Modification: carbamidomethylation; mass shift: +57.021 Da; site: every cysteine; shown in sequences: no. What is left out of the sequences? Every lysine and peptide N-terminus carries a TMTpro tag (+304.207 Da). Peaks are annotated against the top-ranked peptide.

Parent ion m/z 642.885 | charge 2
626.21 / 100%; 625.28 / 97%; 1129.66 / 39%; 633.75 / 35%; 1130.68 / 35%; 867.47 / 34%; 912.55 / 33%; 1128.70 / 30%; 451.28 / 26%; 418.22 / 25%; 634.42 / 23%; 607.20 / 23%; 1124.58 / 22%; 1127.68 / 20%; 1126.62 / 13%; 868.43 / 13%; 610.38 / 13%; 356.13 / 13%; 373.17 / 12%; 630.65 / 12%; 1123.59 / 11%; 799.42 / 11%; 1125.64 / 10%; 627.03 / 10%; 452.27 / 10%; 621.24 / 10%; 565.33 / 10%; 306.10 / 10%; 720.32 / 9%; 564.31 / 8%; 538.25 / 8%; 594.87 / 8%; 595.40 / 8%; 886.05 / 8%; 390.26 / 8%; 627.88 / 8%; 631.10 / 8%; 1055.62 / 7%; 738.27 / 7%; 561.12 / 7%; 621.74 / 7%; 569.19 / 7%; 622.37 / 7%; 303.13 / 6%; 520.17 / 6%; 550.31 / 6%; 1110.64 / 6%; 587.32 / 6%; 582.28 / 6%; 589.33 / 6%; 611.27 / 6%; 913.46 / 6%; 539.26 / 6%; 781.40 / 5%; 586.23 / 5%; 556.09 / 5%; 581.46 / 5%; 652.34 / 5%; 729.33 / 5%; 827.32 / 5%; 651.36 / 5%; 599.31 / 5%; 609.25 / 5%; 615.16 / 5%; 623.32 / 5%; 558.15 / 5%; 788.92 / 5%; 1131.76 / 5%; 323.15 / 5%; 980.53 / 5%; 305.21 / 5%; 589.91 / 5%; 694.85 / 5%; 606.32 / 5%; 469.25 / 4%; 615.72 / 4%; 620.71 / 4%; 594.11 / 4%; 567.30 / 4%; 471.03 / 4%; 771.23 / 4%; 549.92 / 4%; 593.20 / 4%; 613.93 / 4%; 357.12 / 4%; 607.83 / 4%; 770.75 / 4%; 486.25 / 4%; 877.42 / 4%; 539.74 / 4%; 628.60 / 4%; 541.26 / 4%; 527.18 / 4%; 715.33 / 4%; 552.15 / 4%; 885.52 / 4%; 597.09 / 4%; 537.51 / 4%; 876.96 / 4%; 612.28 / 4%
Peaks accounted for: 373.17 [y3+]; 486.25 [y4+]; 720.32 [y6+]; 867.47 [y7+]; 418.22 [b1+]; 565.33 [b2+]; 652.34 [b3+]; 799.42 [b4+]; 912.55 [b5+]; 1110.64 [b7+]; 356.13 [y3-NH3+]; 469.25 [y4-NH3+]; 781.40 [b4-H2O+]; 390.26 [a1+]; 633.75 [prec-H2O++]; 357.12 [y3-NH3+ iso1]; 868.43 [y7+ iso1]; 913.46 [b5+ iso1]
Match: IFSFLPTR
Probability: 98%
Could also be: n/a
Modifications: only the fixed ones | Chemical formula: C56[13C]7H98N12[15N]2O14 | Monoisotopic mass: 1283.7562 Da | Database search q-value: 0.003 | Protein match: F-box only protein 46 (FBXO46, Q6PJ61) | Measured neutral mass: 1283.755 Da

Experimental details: The material is from Homo sapiens. Sample details: strain: Ramos; material: cells; extract: streptavidin enrichment of probe-labelled proteins (protein-directed ABPP); method: TMT multiplex, MS3, Orbitrap; multiplexed conditions: DMSO or competitors FWG-1A, FWG-1B, FWG-2A, FWG-2B (50 µM, 3 h) followed by alkyne probes FWG-3A, FWG-3B, FWG-4A, FWG-4B (10 µM, 1 h); fraction: 03. Digestion: trypsin. Fragmented by CID. Low-resolution MS/MS; allow 0.5 m/z on fragment masses.